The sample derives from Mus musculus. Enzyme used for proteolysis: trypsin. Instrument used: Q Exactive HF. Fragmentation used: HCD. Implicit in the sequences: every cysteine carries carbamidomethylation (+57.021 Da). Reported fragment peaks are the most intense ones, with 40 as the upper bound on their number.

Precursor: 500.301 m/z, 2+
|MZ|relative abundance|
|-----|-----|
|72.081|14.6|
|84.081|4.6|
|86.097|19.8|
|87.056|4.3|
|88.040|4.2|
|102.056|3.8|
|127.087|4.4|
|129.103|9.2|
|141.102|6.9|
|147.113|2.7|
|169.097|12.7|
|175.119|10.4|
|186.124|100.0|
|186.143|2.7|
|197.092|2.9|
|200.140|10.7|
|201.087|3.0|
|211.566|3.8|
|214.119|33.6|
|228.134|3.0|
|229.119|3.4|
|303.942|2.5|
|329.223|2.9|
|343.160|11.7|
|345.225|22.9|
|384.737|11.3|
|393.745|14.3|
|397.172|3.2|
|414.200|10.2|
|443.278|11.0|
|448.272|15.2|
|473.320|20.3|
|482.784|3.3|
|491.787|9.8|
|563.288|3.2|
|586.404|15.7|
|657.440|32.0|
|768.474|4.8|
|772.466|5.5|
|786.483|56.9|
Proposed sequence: NVEAIKGLR (confidence 99%)
Modifications: none | Molecular formula: C43H78N14O13 | Calculated monoisotopic mass: 998.5873 Da | Explained intensity: 83% | Organism: Mus musculus
Matched peaks: 72.081 immonium V | 84.081 immonium K-17 | 86.097 immonium L/I | 87.056 a1 | 102.056 immonium E | 175.119 y1 | 186.124 a2 | 197.092 b2-17 | 201.087 int(EA) | 214.119 b2 | 229.119 int(VE) | 329.223 y6^2 | 343.160 b3 | 345.225 y3 | 384.737 y7-18^2 | 393.745 y7^2 | 397.172 b4-17 | 414.200 b4 | 443.278 y8^2 | 473.320 y4 | 491.787 prec-17^2 | 586.404 y5 | 657.440 y6 | 768.474 y7-18 | 786.483 y7